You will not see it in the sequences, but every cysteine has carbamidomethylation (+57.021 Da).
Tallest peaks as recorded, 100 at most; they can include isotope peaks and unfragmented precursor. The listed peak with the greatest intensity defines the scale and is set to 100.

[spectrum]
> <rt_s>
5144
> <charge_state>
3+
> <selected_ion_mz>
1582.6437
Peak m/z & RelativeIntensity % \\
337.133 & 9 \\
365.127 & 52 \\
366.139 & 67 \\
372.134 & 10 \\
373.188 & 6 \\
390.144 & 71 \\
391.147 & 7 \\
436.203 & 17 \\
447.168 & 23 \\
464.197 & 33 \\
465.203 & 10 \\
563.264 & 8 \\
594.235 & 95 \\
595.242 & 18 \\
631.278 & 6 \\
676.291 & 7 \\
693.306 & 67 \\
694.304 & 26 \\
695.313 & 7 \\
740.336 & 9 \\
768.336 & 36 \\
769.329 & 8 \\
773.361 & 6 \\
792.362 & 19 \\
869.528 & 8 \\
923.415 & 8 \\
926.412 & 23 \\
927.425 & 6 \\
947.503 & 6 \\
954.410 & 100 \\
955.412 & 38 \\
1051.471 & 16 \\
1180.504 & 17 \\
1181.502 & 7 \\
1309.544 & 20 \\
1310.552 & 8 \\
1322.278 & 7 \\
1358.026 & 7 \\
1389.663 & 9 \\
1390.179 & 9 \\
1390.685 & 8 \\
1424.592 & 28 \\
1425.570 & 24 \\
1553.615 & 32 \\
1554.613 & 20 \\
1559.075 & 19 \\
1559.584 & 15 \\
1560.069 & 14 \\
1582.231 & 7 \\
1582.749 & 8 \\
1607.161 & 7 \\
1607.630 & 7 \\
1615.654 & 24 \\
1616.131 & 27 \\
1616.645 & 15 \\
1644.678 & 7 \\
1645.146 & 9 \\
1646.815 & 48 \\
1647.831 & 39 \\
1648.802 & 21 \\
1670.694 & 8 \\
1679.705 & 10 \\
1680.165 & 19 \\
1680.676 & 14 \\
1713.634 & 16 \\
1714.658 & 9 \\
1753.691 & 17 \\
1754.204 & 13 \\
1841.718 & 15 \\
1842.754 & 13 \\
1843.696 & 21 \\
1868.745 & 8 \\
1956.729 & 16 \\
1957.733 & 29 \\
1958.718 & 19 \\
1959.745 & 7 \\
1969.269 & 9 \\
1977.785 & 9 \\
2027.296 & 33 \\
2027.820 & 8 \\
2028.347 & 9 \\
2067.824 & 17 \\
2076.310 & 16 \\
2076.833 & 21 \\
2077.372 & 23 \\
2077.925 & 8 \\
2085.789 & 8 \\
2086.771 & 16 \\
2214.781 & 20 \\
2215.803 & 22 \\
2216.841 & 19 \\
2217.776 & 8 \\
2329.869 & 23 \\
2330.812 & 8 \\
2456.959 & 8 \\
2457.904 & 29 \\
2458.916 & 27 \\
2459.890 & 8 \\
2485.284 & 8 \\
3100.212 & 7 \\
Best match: DTWVEHWPEEDECQDEEN[Deamidated]QKQ[Deamidated]CQDLGAFTESMVVFGCPN 0.35; DTWVEHWPEEDECQDEENQ[Deamidated]KQ[Deamidated]CQDLGAFTESMVVFGCPN 0.20; DTWVEHWPEEDECQDEEN[Deamidated]QKQCQ[Deamidated]DLGAFTESMVVFGCPN 0.10; DTWVEHWPEEDECQDEEN[Deamidated]Q[Deamidated]KQCQDLGAFTESMVVFGCPN 0.10
The fragments leave the site open.
Annotation, taking the likeliest candidate: 954.410 (b7) | 594.235 (y5) | 390.144 (y3) | 693.306 (y6) | 365.127 (internal-FGC) | 955.412 (b7 M+1) | 768.336 (b6) | 2027.296 (b33++) | 464.197 (internal-VFGC) | 1553.615 (b12) | 2457.904 (b19) | 1957.733 (b15 M+1) | 1424.592 (b11) | 1616.131 (b25++) | 2458.916 (b19 M+1) | 694.304 (y6 M+1) | 2329.869 (b18) | 447.168 (y4) | 926.412 (a7) | 2215.803 (b17 M+1) | 1554.613 (b12 M+1) | 2214.781 (b17) | 1309.544 (b10) | 792.362 (y7) | 1680.165 (b27++) | 595.242 (y5 M+1) | 2067.824 (b34-H2O++) | 1180.504 (b9) | 1753.691 (b28++) | 1956.729 (b15) | 1051.471 (b8) | 1713.634 (b13) | 1841.718 (b14) | 1616.645 (b25++ M+1) | 1680.676 (b27++ M+1) | 1754.204 (b28++ M+1) | 465.203 (internal-FTES) | 372.134 (y3-H2O) | 1969.269 (b32-NH3++) | 740.336 (a6) | 1977.785 (b32++) | 1310.552 (b10 M+1) | 923.415 (y8) | 2085.789 (b16) | 1868.745 (b30++) | 391.147 (y3 M+1) | 3100.212 (b24-H2O) | 695.313 (y6 M+2) | 1358.026 (b21++) | 676.291 (y6-NH3) | 1607.630 (b25-NH3++) | 1181.502 (b9 M+1) | 631.278 (b5)

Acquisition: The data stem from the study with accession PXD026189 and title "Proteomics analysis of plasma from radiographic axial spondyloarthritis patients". Sample from Homo sapiens. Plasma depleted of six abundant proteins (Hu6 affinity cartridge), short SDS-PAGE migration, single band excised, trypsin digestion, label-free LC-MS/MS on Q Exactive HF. Sample conditions: material: depleted plasma; treatment: adalimumab; clinical group: axial spondyloarthritis, non-responder. Protease for the digest: trypsin. Spectra were acquired on Q Exactive HF.